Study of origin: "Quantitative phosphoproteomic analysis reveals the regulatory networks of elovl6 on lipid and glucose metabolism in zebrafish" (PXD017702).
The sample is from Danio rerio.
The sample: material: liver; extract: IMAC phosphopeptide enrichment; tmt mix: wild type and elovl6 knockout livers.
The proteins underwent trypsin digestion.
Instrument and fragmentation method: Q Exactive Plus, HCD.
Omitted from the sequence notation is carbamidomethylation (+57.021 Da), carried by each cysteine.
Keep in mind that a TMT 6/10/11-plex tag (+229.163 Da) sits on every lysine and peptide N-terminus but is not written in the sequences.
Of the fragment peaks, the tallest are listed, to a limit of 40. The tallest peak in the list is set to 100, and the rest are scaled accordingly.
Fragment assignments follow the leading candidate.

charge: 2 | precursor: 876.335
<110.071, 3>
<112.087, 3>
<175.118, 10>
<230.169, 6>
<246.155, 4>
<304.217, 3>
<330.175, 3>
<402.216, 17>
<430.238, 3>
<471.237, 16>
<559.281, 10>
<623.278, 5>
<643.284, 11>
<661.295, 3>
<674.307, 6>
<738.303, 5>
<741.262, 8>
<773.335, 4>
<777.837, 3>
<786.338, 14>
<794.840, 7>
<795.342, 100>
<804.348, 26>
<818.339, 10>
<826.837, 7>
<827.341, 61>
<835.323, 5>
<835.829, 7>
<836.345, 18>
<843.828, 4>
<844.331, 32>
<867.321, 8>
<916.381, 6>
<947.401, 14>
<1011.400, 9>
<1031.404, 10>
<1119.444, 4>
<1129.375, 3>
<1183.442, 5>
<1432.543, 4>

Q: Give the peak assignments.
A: R-NH3 immonium 112.087, y1 175.118, intact tag 230.169, y2 246.155, y3-NH3 330.175, b2 402.216, y4-CH4SO 430.238, b3-H3PO4 471.237, y5-CH4SO 559.281, y5 623.278, b5-H3PO4 643.284, y6-CH4SO 674.307, y6 738.303, b5 741.262, precursor-H3PO4(2+) 827.341, y7-H2O 835.323, precursor-CH4SO(2+) 844.331, precursor-H2O(2+) 867.321, b8-H3PO4 916.381, y9-CH4SO 947.401, y9 1011.400, b9-H3PO4 1031.404, y11-CH4SO 1119.444, b9 1129.375, y11 1183.442

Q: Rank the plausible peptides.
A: GDS[+79.9663]GDGTDDEM[+15.9949]TAR
Confidence: confident
Alternatives: none

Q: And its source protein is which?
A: Phosphoinositide phospholipase C (plce1, A0A8M9PWG9), residues 1053 to 1066.

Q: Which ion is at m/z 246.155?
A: Peak at m/z 246.155, assigned y2: the last 2 residues (AR), charge 1+.

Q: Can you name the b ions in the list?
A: b2, b5 and b9.